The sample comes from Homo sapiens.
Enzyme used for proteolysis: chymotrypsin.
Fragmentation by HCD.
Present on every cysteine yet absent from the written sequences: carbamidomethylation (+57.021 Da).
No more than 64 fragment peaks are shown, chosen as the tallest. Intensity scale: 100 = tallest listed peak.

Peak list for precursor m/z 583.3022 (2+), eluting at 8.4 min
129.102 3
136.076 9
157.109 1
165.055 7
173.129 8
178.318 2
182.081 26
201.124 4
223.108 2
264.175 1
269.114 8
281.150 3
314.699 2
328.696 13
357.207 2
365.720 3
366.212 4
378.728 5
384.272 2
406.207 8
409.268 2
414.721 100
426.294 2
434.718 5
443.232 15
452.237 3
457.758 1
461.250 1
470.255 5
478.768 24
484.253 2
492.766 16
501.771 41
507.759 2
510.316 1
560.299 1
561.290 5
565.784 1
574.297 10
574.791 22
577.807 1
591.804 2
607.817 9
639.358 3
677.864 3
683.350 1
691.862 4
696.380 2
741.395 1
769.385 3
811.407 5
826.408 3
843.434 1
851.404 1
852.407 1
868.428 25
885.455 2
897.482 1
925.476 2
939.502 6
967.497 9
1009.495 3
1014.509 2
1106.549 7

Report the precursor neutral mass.
1164.590 Da, i.e. (m/z − 1.00728) × 2.

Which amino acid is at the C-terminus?
Tyrosine (Y)

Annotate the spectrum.
182.081 y1, 281.150 y2, 1009.495 y9, 426.294 b3, 328.696 b5++, 357.207 b6++, 414.721 b7++, 885.455 b8, 443.232 b8++, 492.766 b9++, 409.268 b3-NH3, 510.316 b4-NH3, 639.358 b5-NH3, 696.380 b6-NH3, 811.407 b7-NH3, 406.207 b7-NH3++, 868.428 b8-NH3, 434.718 b8-NH3++, 967.497 b9-NH3, 484.253 b9-NH3++, 574.297 precursor-H2O++, 574.791 precursor-NH3++, 136.076 Y immonium

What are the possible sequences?
RLRTEGDGVY (confidence 99%)

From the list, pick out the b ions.
b3, b5, b6, b7, b8 and b9.

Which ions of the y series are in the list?
y1, y2 and y9.

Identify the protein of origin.
Haptoglobin-related protein (HPR, P00739), residues 58 to 67.

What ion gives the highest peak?
Identity of m/z 414.721: b7++ - the first 7 residues (RLRTEGD), charge 2+.